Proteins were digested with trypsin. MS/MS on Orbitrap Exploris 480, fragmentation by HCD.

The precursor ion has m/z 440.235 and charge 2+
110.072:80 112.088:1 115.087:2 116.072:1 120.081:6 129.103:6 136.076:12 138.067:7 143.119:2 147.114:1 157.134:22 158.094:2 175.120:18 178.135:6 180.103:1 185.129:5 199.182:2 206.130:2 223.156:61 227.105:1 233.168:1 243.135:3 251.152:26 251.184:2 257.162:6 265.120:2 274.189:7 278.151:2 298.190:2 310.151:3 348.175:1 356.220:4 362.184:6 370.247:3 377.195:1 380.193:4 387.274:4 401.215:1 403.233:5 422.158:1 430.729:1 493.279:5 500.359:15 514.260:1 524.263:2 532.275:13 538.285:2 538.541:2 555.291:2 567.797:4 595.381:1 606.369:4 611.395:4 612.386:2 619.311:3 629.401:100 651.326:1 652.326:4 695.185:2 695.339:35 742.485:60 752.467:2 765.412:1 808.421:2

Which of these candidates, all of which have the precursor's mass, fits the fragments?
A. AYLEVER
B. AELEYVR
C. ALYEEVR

Answer C: ALYEEVR.

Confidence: near certain, 99%
Ions assigned: y5 = 695.339 | a2 = 157.134 | y1 = 175.120 | y4 = 532.275 | immonium Y = 136.076 | y2 = 274.189 | y2-NH3 = 257.162 | y3 = 403.233 | b2 = 185.129 | y1-NH3 = 158.094 | y6 = 808.421 | y5++ = 348.175 | y4-H2O = 514.260 | immonium R-NH3 = 112.088 | internal YEE = 422.158
Probably co-isolated: HIEIIVR, 2+, precursor 440.28. Ions: b2 = 251.152 | b3 = 380.193 | y3 = 387.274 | b4 = 493.279 | y4 = 500.359 | y5 = 629.401 | y6 = 742.485